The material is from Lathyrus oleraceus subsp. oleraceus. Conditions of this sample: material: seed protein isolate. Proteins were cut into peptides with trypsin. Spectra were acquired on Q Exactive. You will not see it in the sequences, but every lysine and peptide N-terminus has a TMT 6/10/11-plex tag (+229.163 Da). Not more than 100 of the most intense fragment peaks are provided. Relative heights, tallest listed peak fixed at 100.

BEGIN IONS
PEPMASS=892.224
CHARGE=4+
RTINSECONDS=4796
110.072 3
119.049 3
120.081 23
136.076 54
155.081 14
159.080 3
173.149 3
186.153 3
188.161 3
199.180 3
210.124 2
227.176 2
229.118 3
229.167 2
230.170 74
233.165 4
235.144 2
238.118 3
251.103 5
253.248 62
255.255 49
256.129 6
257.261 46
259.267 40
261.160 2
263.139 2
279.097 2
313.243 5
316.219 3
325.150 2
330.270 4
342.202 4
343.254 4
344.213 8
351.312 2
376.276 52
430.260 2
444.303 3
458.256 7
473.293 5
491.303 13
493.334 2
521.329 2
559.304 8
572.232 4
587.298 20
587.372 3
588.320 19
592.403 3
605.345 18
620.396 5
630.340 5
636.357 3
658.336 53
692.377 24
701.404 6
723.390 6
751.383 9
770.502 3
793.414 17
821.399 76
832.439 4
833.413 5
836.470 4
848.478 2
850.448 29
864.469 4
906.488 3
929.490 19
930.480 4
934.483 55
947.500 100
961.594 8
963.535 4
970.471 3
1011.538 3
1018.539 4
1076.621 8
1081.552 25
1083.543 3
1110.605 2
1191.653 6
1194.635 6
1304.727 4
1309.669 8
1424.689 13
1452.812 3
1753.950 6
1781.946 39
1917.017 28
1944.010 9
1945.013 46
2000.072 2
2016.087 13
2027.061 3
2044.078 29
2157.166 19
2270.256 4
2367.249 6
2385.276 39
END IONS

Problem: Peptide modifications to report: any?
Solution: Yes, the peptide carries deamidation on N9.

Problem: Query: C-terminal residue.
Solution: K, that is, lysine.

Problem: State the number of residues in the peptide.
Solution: It has 25 residues.

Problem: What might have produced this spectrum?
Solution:
1. NNEAYLFIN[Deamidated]DKYVLLDYAPGTSNDK [0.99]

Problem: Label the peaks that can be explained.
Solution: 947.500 = y7 | 821.399 = b5 | 230.170 = intact tag | 934.483 = b6 | 136.076 = immonium Y | 658.336 = b4 | 376.276 = y1 | 1945.013 = b12 | 2385.276 = b16 | 1781.946 = b11 | 2044.078 = b13 | 850.448 = y6 | 1917.017 = a12 | 1081.552 = b7 | 692.377 = y4 | 120.081 = immonium F | 587.298 = b3 | 588.320 = y3-17 | 2157.166 = b14 | 929.490 = y7-18 | 605.345 = y3 | 155.081 = internal-PG | 491.303 = y2 | 2016.087 = a13 | 1424.689 = b10 | 751.383 = internal-N[Deamidated]DKY | 1309.669 = b9 | 559.304 = a3 | 344.213 = b1 | 458.256 = b2 | 1753.950 = a11 | 1194.635 = b8 | 2367.249 = b16-18 | 256.129 = internal-PGT | 701.404 = internal-IN[Deamidated]DK | 833.413 = y6-17 | 473.293 = y2-18 | 251.103 = internal-DY-28 | 630.340 = a4 | 620.396 = internal-KYV | 233.165 = internal-LF-28 | 832.439 = y6-18 | 930.480 = y7-17 | 2270.256 = b15 | 572.232 = internal-PGTSND | 342.202 = internal-LLD | 1018.539 = y8 | 199.180 = internal-LL-28 | 636.357 = internal-DKY | 906.488 = a6 | 2027.061 = b13-17 | 238.118 = internal-PGT-18 | 229.118 = internal-IN[Deamidated] | 316.219 = a1 | 261.160 = internal-LF | 521.329 = internal-KY | 493.334 = internal-KY-28 | 430.260 = a2 | 235.144 = internal-YV-28 | 263.139 = internal-YV | 279.097 = internal-DY | 227.176 = internal-LL

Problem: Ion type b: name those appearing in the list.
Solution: b1, b2, b3, b4, b5, b6, b7, b8, b9, b10, b11, b12, b13, b14, b15 and b16.

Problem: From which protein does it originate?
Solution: Albumin-2 (P08688, Pisum sativum), residues 16 to 40; it is shared, with other genes numbering 1.

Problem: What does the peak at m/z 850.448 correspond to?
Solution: Identity of m/z 850.448: y6 - the last 6 residues (GTSNDK), charge 1+.

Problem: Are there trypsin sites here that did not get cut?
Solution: n = 1; after K11.